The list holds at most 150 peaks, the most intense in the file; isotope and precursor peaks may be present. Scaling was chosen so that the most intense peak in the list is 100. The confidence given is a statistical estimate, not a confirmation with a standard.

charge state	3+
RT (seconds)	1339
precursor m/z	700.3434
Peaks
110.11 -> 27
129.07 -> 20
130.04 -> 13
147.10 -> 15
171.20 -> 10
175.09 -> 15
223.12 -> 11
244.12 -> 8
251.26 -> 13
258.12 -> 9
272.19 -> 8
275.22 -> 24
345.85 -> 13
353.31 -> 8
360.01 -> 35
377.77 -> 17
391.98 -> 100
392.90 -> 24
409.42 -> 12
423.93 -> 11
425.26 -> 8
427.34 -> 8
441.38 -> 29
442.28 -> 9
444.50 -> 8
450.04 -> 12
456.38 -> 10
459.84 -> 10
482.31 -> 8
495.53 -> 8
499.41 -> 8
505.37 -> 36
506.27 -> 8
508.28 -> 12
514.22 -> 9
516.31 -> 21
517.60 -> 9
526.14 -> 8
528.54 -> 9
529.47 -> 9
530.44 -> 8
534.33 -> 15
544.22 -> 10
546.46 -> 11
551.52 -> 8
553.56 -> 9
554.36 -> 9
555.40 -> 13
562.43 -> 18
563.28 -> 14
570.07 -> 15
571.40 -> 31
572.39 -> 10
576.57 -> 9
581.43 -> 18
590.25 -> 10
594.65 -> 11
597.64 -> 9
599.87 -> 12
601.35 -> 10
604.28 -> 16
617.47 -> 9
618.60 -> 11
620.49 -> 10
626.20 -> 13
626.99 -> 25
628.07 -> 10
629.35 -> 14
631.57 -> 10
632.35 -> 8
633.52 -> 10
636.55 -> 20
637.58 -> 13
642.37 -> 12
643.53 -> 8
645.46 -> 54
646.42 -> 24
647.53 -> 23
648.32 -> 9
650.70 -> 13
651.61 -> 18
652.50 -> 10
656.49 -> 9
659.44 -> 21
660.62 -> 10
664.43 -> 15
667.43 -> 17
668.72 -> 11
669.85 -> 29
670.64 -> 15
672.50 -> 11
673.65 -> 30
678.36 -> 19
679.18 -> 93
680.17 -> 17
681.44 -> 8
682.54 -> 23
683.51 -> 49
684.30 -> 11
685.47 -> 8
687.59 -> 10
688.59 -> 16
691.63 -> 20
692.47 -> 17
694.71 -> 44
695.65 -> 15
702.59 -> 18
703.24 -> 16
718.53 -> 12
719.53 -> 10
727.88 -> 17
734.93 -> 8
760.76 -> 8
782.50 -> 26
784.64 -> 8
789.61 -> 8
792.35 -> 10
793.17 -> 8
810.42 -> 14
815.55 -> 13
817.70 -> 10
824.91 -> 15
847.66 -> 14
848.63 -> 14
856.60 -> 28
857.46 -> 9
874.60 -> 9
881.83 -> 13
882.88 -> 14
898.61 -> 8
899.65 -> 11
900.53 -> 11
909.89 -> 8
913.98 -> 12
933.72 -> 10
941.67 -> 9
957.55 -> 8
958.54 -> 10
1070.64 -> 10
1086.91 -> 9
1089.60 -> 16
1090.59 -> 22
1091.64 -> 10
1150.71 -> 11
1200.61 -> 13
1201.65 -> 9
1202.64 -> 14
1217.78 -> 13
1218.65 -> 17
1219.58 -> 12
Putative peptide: M[Oxidation]REIVHVQGGQC[Carbamidomethyl]GN[Deamidated]QIGAK [75%]; or M[Oxidation]REIVHVQGGQ[Deamidated]C[Carbamidomethyl]GNQIGAK [10%]; or M[Oxidation]REIVHVQ[Deamidated]GGQC[Carbamidomethyl]GNQIGAK [10%]
The fragments leave the site open.
Organism: Toxoplasma gondii
Interpreted peaks (best match):
Imm-H 110.11
y1 147.10
y3 275.22
b6²⁺ 391.98
y5-NH3 499.41
b8²⁺ 505.37
y5 516.31
b10²⁺ 562.43
b15³⁺ 571.40
b5 645.46
b5+i 646.42
y13²⁺ 659.44
parent-H2O³⁺ 694.71
y14²⁺ 727.88
b13²⁺ 734.93
b6 782.50
b15²⁺ 856.60
y17²⁺ 898.61
b17²⁺ 941.67
y11 1090.59
y11+i 1091.64
y12 1218.65
y12+i 1219.58

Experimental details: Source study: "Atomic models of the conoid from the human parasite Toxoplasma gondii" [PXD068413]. The sample material stems from Toxoplasma gondii. Digested with trypsin. Instrument | Orbitrap Eclipse. Fragment m/z values are accurate only to about 0.5.